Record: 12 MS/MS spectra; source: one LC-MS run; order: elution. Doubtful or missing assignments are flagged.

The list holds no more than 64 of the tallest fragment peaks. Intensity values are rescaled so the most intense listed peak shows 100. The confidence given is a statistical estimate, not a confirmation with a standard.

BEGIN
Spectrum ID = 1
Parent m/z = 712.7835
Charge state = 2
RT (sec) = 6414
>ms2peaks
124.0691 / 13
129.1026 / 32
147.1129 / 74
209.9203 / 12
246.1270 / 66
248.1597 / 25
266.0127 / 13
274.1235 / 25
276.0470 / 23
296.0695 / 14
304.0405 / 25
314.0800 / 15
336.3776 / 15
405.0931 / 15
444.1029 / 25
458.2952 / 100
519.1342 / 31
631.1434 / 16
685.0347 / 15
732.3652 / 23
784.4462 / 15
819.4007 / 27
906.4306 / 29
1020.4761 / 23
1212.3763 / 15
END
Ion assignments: y1 +K = 147.1129, y2 +T = 248.1597, y4 +PL = 458.2952, y7 +GGC[Carbamidomethyl] = 732.3652, y8 +S = 819.4007, y9 +S = 906.4306, y11 +GG = 1020.4761, b2 +C[Pyro-carbamidomethyl]C[Carbamidomethyl] = 304.0405, b3 +T = 405.0931, b5 +GG = 519.1342, y1-H2O = 129.1026, b4-H2O = 444.1029, a2 = 276.0470
Candidate: C[Pyro-carbamidomethyl]C[Carbamidomethyl]TGGSSGGC[Carbamidomethyl]PLTK, probability 90%
Mods: cyclised carbamidomethylation on C1, carbamidomethylation on C2 and carbamidomethylation on C10; Precursor neutral mass: 1423.552 Da; Order not shown by the fragments: C1-C2, G8-C10, P11-L12

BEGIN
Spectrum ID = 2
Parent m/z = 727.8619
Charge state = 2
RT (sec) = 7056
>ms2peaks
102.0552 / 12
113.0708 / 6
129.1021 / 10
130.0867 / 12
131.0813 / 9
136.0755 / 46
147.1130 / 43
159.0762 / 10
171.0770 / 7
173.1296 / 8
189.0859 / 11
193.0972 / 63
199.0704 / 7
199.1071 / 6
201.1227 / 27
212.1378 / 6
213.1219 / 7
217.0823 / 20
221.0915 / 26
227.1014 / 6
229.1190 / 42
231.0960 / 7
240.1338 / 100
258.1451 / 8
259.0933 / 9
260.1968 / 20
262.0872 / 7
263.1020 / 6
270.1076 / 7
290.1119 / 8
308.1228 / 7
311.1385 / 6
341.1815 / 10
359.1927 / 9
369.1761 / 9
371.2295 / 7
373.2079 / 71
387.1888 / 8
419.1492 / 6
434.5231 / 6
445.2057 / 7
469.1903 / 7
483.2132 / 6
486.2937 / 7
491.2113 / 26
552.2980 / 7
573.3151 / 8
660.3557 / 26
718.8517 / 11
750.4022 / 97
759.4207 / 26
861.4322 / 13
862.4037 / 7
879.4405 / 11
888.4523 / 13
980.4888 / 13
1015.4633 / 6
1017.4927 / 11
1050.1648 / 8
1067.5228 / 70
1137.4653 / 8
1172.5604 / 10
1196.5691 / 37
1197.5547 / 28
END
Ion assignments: y1 +K = 147.1130, y2 +L = 260.1968, y4 +YE = 552.2980, y6 +PT = 750.4022, y7 +E = 879.4405, y8 +T = 980.4888, y9 +S = 1067.5228, y10 +E = 1196.5691, b2 +GT = 159.0762, b3 +V = 258.1451, b4 +E = 387.1888, y1-H2O = 129.1021, y1-NH3 = 130.0867, y3-H2O = 371.2295, y7-H2O = 861.4322, b3-H2O = 240.1338, b4-H2O = 369.1761, a2 = 131.0813, a4 = 359.1927, precursor-NH3^2+ = 718.8517, internal ST-H2O = 171.0770, internal TV-CO = 173.1296, internal ST = 189.0859, internal ES-H2O = 199.0704, internal PT = 199.1071, internal TV = 201.1227, internal ES = 217.0823, internal EP = 227.1014, internal VE = 229.1190, internal TE = 231.0960, internal EPTY = 491.2113, immonium E = 102.0552, immonium Y = 136.0755
Candidate: GTVESTEPTYELK with an M+1 precursor, probability 90%
Mods: none; Precursor neutral mass: 1453.709 Da (M+1 peak); Order not shown by the fragments: G1-T2, P8-T9, Y10-E11

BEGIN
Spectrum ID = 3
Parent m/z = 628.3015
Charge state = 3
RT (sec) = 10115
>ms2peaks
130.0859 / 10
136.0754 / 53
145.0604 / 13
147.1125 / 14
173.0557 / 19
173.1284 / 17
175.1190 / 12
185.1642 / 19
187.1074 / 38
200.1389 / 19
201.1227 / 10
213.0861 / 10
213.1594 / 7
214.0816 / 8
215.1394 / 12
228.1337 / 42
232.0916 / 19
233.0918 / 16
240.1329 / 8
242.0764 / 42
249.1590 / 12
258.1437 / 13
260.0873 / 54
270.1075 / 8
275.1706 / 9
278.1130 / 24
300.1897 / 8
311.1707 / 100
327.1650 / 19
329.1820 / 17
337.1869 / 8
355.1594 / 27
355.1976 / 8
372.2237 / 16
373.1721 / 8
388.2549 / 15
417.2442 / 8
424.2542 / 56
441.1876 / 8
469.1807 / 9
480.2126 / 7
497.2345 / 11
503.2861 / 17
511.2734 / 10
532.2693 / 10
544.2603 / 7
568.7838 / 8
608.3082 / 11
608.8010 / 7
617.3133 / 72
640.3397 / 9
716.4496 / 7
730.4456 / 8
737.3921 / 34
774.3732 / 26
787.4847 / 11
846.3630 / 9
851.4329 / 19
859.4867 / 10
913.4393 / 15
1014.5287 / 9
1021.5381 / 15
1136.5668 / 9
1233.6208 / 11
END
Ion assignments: y1 +K = 147.1125, y2 +Q = 275.1706, y3 +L = 388.2549, y4 +D = 503.2861, y5 +H = 640.3397, y6 +P = 737.3921, y7 +N = 851.4329, y9 +GI = 1021.5381, y9^2+ = 511.2734, y10 +N[Deamidated] = 1136.5668, y10^2+ = 568.7838, y11 +P = 1233.6208, y11^2+ = 617.3133, b2 +DG = 173.0557, b3 +S = 260.0873, b4 +I = 373.1721, y1-NH3 = 130.0859, y2-NH3 = 258.1437, y11-H2O^2+ = 608.3082, y11-NH3^2+ = 608.8010, b3-H2O = 242.0764, b4-H2O = 355.1594, a2 = 145.0604, a3 = 232.0916, internal SI-CO = 173.1284, internal IN-CO = 200.1389, internal SI = 201.1227, internal PN[Deamidated] = 213.0861, internal IN = 228.1337, internal PN[Deamidated]G = 270.1075, internal YN = 278.1130, internal PN[Deamidated]GIN = 497.2345, immonium Y = 136.0754
Candidate: DGSIYNPN[Deamidated]GINPHDLQK, probability 99%
Mods: deamidation on N8; Precursor neutral mass: 1881.883 Da; Order not shown by the fragments: D1-G2, Y5-N6, G9-I10

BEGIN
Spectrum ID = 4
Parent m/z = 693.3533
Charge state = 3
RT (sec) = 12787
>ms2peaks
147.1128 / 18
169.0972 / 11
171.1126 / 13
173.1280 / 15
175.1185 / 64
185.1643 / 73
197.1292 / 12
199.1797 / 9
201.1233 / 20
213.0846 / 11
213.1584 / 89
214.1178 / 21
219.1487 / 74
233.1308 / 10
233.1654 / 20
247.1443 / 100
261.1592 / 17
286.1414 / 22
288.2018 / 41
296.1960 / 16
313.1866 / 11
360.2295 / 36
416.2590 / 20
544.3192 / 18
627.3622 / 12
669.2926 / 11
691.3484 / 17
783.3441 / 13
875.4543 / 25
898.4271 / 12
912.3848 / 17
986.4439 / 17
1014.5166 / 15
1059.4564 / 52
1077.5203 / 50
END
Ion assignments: y1 +R = 175.1185, y2 +I = 288.2018, y3 +Q = 416.2590, y4 +Q = 544.3192, y5 +M[Oxidation] = 691.3484, y9 = 1077.5203, b2 +VF = 247.1443, b3 +I = 360.2295, a2 = 219.1487, internal IV-CO = 185.1643, internal IV = 213.1584, internal VN = 214.1178, internal FI-CO = 233.1654, internal FI = 261.1592, internal VNV = 313.1866
Candidate: VFIVNVDNVGSNQM[Oxidation]QQIR with an M+1 precursor, probability 80% / VFIVN[Deamidated]VDNVGSNQM[Oxidation]QQIR, probability 5% / VFIVNVDN[Deamidated]VGSNQM[Oxidation]QQIR, probability 5%
Precursor neutral mass: 2077.038 Da (M+1 peak)

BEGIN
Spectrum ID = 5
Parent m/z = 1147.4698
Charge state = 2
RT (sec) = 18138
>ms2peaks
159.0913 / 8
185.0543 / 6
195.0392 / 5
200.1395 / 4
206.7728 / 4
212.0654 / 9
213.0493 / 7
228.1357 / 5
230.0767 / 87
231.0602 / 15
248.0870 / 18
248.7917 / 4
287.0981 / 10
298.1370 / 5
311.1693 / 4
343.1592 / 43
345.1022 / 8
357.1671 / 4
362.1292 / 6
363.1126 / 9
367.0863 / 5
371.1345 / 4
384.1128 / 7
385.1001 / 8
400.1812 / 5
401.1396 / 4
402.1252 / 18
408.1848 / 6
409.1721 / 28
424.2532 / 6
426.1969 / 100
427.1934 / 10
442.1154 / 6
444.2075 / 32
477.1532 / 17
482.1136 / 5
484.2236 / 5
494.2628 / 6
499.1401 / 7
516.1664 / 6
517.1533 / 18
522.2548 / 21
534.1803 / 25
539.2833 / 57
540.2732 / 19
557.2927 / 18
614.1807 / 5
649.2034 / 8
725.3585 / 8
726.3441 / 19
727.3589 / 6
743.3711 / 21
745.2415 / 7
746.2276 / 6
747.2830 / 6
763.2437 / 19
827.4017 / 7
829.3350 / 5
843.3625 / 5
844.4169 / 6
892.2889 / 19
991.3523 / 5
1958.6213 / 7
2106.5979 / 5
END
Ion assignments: y2 +DN = 248.0870, y3 +N = 362.1292, y4 +N[Deamidated] = 477.1532, y5 +G = 534.1803, y6 +D = 649.2034, y7 +N = 763.2437, y8 +E = 892.2889, y9 +V = 991.3523, b2 +DN = 230.0767, b3 +L = 343.1592, b4 +T = 444.2075, b5 +L = 557.2927, b6 +W = 743.3711, b7 +T = 844.4169, y2-NH3 = 231.0602, y3-NH3 = 345.1022, y5-H2O = 516.1664, y5-NH3 = 517.1533, y7-H2O = 745.2415, y7-NH3 = 746.2276, b2-H2O = 212.0654, b2-NH3 = 213.0493, b4-H2O = 426.1969, b5-H2O = 539.2833, b6-H2O = 725.3585, b6-NH3 = 726.3441, internal NL-CO = 200.1395, internal NL = 228.1357, internal NDG = 287.0981, internal NDGN[Deamidated] = 402.1252, immonium W = 159.0913
Candidate: DNLTLWTTDNEVENDGN[Deamidated]NDN, probability 55% / DNLTLWTTDNEVENDGNN[Deamidated]DN, probability 45%
Precursor neutral mass: 2292.925 Da

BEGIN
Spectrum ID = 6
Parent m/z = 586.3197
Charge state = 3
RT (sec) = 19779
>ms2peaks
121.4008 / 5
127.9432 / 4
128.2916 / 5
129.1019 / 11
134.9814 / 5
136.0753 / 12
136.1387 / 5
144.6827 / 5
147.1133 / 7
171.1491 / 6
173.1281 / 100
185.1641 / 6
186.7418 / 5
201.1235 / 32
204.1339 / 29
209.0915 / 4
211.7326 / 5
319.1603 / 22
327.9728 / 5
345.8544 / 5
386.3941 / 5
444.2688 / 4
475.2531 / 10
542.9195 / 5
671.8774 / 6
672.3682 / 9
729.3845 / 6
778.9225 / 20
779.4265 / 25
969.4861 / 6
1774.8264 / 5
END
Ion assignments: y1 +K = 147.1133, y2 +G = 204.1339, y3 +N[Deamidated] = 319.1603, y5 +GV = 475.2531, y12^2+ = 671.8774, y13^2+ +D = 729.3845, y14^2+ +V = 778.9225, b2 +SL = 201.1235, y1-H2O = 129.1019, a2 = 173.1281, y14^2+ M+1 = 779.4265
Candidate: SLVDELRQEVIGVN[Deamidated]GK, probability 90%
Mods: deamidation on N14; Precursor neutral mass: 1755.937 Da; Order not shown by the fragments: S1-L2, E5-I11, G12-V13

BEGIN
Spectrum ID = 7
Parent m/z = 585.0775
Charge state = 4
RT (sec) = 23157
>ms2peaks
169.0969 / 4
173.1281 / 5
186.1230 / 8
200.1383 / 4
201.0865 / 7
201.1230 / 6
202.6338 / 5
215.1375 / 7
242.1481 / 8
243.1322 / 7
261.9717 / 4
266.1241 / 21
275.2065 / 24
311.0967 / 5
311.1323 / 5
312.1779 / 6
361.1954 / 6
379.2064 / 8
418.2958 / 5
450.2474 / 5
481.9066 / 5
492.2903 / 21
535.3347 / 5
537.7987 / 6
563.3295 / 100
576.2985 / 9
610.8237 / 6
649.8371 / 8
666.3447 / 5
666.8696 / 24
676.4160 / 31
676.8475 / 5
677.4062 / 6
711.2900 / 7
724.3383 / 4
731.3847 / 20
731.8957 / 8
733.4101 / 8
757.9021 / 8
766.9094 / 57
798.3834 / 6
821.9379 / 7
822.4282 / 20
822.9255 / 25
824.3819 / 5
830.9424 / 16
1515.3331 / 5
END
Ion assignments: y2 +KK = 275.2065, y6 = 733.4101, y11^2+ = 666.8696, y12^2+ +E = 731.3847, y13^2+ +A = 766.9094, y14^2+ +Q = 830.9424, b2 +HQ = 266.1241, b3 +L = 379.2064, b4 +L = 492.2903, b5 +A = 563.3295, b6 +L = 676.4160, y13-H2O^2+ = 757.9021, y14-H2O^2+ = 821.9379, y14-NH3^2+ = 822.4282, b3-H2O = 361.1954, a5 = 535.3347, internal AE = 201.0865, internal EL-CO = 215.1375, internal QL = 242.1481, internal EL = 243.1322, y14-NH3^2+ M+1 = 822.9255
Candidate: HQLLALQAELEQTKSELEKK with an M+1 precursor, probability 99%
Mods: none; Precursor neutral mass: 2336.281 Da (M+1 peak); Order not shown by the fragments: H1-Q2, L10-K14, S15-E18

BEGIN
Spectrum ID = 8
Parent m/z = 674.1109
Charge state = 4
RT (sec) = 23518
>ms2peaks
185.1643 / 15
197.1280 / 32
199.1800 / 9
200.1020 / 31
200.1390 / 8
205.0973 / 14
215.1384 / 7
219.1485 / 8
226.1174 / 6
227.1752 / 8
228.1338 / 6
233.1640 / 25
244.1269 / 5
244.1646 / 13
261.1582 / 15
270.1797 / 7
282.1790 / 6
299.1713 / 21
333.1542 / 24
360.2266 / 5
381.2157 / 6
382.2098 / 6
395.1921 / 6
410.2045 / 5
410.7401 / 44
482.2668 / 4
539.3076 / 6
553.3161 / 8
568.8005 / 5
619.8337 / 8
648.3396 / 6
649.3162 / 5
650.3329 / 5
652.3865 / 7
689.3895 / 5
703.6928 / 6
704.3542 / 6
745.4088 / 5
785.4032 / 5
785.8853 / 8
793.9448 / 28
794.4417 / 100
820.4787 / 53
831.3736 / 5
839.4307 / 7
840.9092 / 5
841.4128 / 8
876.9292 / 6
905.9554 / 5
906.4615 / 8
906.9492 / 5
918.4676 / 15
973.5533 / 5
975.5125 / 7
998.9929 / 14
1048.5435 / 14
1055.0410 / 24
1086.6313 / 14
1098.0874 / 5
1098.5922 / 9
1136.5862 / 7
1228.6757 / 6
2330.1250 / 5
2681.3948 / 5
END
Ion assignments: y4 = 553.3161, y7 +PGI = 820.4787, y7^2+ = 410.7401, y10 +GC[Carbamidomethyl]V = 1136.5862, y10^2+ = 568.8005, y12^2+ +KI = 689.3895, y16^2+ = 918.4676, y18^2+ +FL = 1048.5435, y19^2+ +V = 1098.0874, b2 +AQ = 200.1020, internal GIV = 270.1797, internal QGI = 299.1713, internal IVF = 360.2266, y19^2+ M+1 = 1098.5922
Candidate: AQQGIVFLDEVDKIGC[Carbamidomethyl]VPGIHQLR with an M+1 precursor, probability 90%
Mods: carbamidomethylation on C16; Precursor neutral mass: 2692.414 Da (M+1 peak); Order not shown by the fragments: A1-Q2, Q3-I5, F7-L8, D9-D12, K13-I14, G15-V17, P18-I20, H21-R24

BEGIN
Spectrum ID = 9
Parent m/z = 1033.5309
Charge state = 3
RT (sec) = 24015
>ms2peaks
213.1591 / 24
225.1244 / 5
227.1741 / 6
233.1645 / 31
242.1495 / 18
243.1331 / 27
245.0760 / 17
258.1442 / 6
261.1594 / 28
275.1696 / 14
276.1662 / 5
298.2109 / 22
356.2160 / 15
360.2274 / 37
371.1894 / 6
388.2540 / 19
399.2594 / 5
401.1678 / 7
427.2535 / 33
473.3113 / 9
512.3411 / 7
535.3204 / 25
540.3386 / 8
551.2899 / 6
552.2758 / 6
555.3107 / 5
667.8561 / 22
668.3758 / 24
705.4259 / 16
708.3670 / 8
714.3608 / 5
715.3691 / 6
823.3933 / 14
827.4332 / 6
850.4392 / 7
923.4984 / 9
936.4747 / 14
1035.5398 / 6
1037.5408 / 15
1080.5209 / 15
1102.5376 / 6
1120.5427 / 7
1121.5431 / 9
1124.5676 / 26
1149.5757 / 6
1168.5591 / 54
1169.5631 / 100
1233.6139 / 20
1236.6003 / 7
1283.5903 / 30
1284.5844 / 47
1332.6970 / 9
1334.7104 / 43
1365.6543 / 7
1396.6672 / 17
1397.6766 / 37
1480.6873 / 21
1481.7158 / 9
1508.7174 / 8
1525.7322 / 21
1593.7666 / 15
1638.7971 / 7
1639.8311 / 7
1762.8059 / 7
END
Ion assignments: y2 +QK = 275.1696, y3 +L = 388.2540, y4 +F = 535.3204, y6 +GL = 705.4259, y8 +SM = 923.4984, y9 +N = 1037.5408, y10 +S = 1124.5676, y12 +PL = 1334.7104, y12^2+ = 667.8561, b2 +IF = 261.1594, b10 = 1120.5427, b11 +I = 1233.6139, b12 +V = 1332.6970, b16 = 1762.8059, y2-NH3 = 258.1442, b10-H2O = 1102.5376, a2 = 233.1645, b10 M+1 = 1121.5431
Candidate: IFSASKLEDEIVGEDEPLSNSMGLFLQK with an M+2 precursor, probability 90%
Mods: none; Precursor neutral mass: 3097.571 Da (M+2 peak); Order not shown by the fragments: I1-F2, S3-E10, G13-E16, P17-L18, S21-M22, G23-L24, Q27-K28

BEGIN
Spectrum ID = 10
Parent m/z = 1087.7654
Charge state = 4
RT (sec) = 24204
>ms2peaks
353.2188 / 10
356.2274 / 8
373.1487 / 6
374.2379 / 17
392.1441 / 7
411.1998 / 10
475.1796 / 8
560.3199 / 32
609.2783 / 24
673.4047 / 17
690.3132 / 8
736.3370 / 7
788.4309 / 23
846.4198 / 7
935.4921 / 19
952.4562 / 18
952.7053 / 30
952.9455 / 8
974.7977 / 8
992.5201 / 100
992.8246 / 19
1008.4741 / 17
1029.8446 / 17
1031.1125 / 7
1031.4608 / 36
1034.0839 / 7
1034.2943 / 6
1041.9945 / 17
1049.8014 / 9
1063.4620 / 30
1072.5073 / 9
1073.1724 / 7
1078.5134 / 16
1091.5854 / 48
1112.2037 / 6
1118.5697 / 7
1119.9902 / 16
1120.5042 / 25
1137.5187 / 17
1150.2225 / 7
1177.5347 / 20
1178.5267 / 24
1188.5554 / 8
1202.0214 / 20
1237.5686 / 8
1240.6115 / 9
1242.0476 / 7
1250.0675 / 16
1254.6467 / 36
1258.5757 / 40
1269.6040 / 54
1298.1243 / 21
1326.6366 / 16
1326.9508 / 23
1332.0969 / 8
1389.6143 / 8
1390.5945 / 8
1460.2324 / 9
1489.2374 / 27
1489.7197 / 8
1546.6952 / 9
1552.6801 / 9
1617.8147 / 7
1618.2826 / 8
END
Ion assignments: y3 +QVK = 374.2379, y4 +W = 560.3199, y5 +L = 673.4047, y6 +D = 788.4309, y7 +F = 935.4921, y8 +G = 992.5201, y9 +V = 1091.5854, y10 +Y = 1254.6467, b3 +GEW = 373.1487, b5 +VH = 609.2783, b10 = 1177.5347, b12 +PD = 1389.6143, b13 +Y = 1552.6801, b19^2+ = 1120.5042, b20^2+ +Y = 1202.0214, b21^2+ +L = 1258.5757, b22^2+ +F = 1332.0969, b26^2+ = 1546.6952, b26^3+ = 1031.4608, y3-H2O = 356.2274, b21-NH3^2+ = 1250.0675, internal FED = 392.1441
Candidate: GEWVHPEIDNPDYKEDSN[Deamidated]LYLFEDNAYVGFDLWQVK with an M+2 precursor, probability 50% / GEWVHPEIDNPDYKEDSNLYLFEDNAYVGFDLWQVK with an M+3 precursor, probability 20% / GEWVHPEIDN[Deamidated]PDYKEDSNLYLFEDNAYVGFDLWQVK with an M+2 precursor, probability 15%
Precursor neutral mass: 4347.032 Da (M+2 peak)

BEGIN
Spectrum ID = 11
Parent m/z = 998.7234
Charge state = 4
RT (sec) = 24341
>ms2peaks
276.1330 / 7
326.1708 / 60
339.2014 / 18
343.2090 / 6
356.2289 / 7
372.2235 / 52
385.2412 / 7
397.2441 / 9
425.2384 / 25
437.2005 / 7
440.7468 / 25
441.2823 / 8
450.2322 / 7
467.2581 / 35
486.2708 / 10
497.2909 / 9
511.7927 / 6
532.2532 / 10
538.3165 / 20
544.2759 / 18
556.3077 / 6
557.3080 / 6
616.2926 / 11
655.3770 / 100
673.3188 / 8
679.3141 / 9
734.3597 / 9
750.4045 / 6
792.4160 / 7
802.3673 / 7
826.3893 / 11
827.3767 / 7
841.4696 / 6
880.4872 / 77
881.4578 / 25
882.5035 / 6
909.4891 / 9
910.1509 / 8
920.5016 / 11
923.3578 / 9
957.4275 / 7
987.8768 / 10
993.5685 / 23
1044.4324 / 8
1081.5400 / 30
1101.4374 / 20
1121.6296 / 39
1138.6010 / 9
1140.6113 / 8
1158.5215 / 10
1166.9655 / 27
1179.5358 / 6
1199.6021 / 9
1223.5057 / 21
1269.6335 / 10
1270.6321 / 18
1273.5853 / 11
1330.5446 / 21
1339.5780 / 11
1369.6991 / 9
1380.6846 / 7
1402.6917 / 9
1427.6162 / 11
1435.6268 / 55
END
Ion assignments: y4 = 372.2235, y5 +C[Carbamidomethyl] = 532.2532, y6 +F = 679.3141, y7 +F = 826.3893, y10 +HTD = 1179.5358, y15^2+ = 923.3578, y16^2+ +E = 987.8768, y17^2+ +I = 1044.4324, y18^2+ +N = 1101.4374, y19^2+ +M = 1166.9655, y20^2+ +L = 1223.5057, y22^2+ +DV = 1330.5446, y24^2+ +PL = 1435.6268, y24^3+ = 957.4275, b4 = 441.2823, b5 +D = 556.3077, b6 +V = 655.3770, b8 +PQ = 880.4872, b8^2+ = 440.7468, b9 +L = 993.5685, b9^2+ = 497.2909, b10 +Q = 1121.6296, internal PLD = 326.1708, internal PQL = 339.2014, internal IDVP = 425.2384, internal PQLQ = 467.2581, b5 M+1 = 557.3080
Candidate: KAQIDVPQLQPLDVLMNIEC[Carbamidomethyl]C[Carbamidomethyl]SVC[Carbamidomethyl]HTDFFC[Carbamidomethyl]PAGK with an M+1 precursor, probability 99%
Mods: carbamidomethylation on C20, carbamidomethylation on C21, carbamidomethylation on C24 and carbamidomethylation on C30; Precursor neutral mass: 3990.864 Da (M+1 peak); Order not shown by the fragments: K1-I4, P7-Q8, P11-L12, D13-V14, C20-C24, H25-D27, P31-K34

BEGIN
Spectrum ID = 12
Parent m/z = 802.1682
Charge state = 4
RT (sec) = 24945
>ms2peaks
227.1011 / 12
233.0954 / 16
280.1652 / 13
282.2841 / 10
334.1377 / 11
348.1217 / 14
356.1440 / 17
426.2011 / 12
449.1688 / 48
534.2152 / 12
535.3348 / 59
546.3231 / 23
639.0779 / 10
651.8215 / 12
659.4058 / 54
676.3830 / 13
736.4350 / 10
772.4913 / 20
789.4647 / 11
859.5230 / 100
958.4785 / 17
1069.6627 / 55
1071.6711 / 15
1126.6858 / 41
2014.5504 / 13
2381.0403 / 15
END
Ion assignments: y5 = 546.3231, y6 +L = 659.4058, y7 +I = 772.4913, y8 +S = 859.5230, y10 +PL = 1069.6627, y10^2+ = 535.3348, y11 +G = 1126.6858, b3 +SEM = 348.1217, b4 +T = 449.1688, internal PE = 227.1011, internal MT = 233.0954, internal PEE = 356.1440
Candidate: SEMTPEELAKVEEELFNTGPLSILTQAVK with an M+2 precursor, probability 90%
Mods: none; Precursor neutral mass: 3204.644 Da (M+2 peak); Order not shown by the fragments: S1-M3, P5-T18, P20-L21, T25-K29

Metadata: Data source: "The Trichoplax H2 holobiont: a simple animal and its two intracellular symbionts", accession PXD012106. The analysed material came from Trichoplax sp. H2. The peptides come from proteins digested with trypsin. For these measurements the instrument was Q Exactive and fragmentation was done by HCD.